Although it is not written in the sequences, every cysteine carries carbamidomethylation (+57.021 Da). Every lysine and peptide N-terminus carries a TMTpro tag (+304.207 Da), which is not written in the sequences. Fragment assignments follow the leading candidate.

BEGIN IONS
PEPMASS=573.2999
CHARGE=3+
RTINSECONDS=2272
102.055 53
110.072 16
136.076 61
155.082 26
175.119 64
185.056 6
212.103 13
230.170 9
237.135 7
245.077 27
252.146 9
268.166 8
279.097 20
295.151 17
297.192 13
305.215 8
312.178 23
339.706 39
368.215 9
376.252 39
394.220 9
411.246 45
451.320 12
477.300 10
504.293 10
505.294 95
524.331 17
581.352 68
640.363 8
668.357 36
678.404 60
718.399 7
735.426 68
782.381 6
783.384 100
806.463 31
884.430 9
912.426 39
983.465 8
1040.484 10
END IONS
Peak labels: 175.119 is y1 +R; 312.178 is y2 +H; 411.246 is y3 +V; 524.331 is y4 +I; 581.352 is y5 +G; 678.404 is y6 +P; 339.706 is y6 2+; 735.426 is y7 +G; 368.215 is y7 2+; 806.463 is y8 +A; 376.252 is b1 +A; 505.294 is b2 +E; 668.357 is b3 +Y; 783.384 is b4 +D; 912.426 is b5 +E; 983.465 is b6 +A; 1040.484 is b7 +G; 295.151 is y2-NH3; 394.220 is y3-NH3; 718.399 is y7-NH3; 477.300 is a2; 640.363 is a3; 884.430 is a5; 155.082 is int. GP; 212.103 is int. GPG; 237.135 is int. VH; 245.077 is int. DE; 268.166 is int. PGI; 279.097 is int. YD; 504.293 is int. PGIVH; 102.055 is immonium E; 110.072 is immonium H; 136.076 is immonium Y; 305.215 is whole tag
Top candidate: AEYDEAGPGIVHR (99%)
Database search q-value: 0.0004 | Order taken from the database: none

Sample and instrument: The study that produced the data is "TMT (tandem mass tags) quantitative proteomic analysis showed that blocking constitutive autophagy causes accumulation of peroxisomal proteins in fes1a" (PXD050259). Species sampled: Arabidopsis thaliana. Sample details: material: seedlings; medium: MS solid medium. The protease used was trypsin. Spectra were recorded on Q Exactive HF using HCD fragmentation.